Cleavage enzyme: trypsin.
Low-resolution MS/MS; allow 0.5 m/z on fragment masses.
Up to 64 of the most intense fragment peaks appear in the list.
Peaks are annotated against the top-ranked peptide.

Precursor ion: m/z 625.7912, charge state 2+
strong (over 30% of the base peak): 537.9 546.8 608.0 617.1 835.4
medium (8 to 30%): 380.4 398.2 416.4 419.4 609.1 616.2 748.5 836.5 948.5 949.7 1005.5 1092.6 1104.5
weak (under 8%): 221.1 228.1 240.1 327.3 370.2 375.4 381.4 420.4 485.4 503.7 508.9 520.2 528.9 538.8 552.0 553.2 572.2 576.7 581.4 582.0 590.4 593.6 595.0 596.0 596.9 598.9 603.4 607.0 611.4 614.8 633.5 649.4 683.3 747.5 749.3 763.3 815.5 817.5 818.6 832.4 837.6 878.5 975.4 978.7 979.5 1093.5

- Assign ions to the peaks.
  375.4 -> y3 +VEK; 633.5 -> y5 +EE; 748.5 -> y6 +D; 835.4 -> y7 +S; 948.5 -> y8 +L; 1005.5 -> y9 +G; 1092.6 -> y10 +S; 546.8 -> y10 2+; 416.4 -> b5; 747.5 -> b8 +SDE; 975.4 -> b10 +EV; 1104.5 -> b11 +E; 817.5 -> y7-H2O; 537.9 -> y10-H2O 2+; 228.1 -> b3-H2O; 398.2 -> b5-H2O; 485.4 -> b6-H2O; 617.1 -> p-H2O 2+; 749.3 -> y6 iso1; 836.5 -> y7 iso1; 1093.5 -> y10 iso1

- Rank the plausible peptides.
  {"ASSGLSDEEVEK": "confident"}

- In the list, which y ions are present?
  y3, y5, y6, y7, y8, y9 and y10.

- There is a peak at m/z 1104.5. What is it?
  You are looking at b11 at m/z 1104.5, which corresponds to the first 11 residues (ASSGLSDEEVE), charge 1+.

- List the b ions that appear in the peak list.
  b5, b8, b10 and b11.